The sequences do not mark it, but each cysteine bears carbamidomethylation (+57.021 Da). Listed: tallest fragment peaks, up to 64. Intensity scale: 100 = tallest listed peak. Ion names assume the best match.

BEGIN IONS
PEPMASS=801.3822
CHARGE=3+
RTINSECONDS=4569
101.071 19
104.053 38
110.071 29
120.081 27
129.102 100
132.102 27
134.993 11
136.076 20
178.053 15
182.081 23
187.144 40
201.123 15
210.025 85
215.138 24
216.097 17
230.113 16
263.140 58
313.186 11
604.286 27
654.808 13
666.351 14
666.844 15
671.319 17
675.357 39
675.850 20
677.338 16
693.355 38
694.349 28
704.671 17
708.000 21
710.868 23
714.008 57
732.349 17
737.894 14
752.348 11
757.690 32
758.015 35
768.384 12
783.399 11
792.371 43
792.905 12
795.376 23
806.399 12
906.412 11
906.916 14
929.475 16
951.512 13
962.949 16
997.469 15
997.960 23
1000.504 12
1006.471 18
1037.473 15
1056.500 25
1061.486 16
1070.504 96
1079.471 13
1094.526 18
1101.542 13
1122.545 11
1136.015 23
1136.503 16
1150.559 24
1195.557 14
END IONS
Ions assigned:
  1070.504 b19 2+
  263.140 y2
  792.371 b7
  104.053 Imm-M
  604.286 b11 2+
  132.102 y1
  1136.015 b20 2+
  997.960 b18-NH3 2+
  795.376 p-H2O 3+
  101.071 Imm-Q
  1094.526 y9
  1006.471 b18 2+
  962.949 b17 2+
  1061.486 b19-H2O 2+
  677.338 b6
  997.469 b18-H2O 2+
  1195.557 y10
  906.916 b16 2+ 13C
  1079.471 b10
  654.808 b12 2+
  906.412 b16 2+
Interpretation: SSSKRMN[Deamidated]TGEKTTMRDLSQML (confidence 95%)
Chemical formula: C95H168N30O36S3 | Theoretical neutral mass: 2401.1400 Da | Mass error: -6.3 ppm | Explained intensity: 35% | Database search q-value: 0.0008 | From protein: Syntaxin-binding protein 1 (STXBP1, P61764)

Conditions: In terms of species, the sample is from Homo sapiens. The sample: material: prefrontal cortex, sarkosyl-insoluble filament extract; clinical group: FTLD-TDP type C; extract: sarkosyl-insoluble, chymotrypsin digest; fraction: 4. Digestion was done with chymotrypsin. Which instrument and fragmentation? Q Exactive Plus and HCD.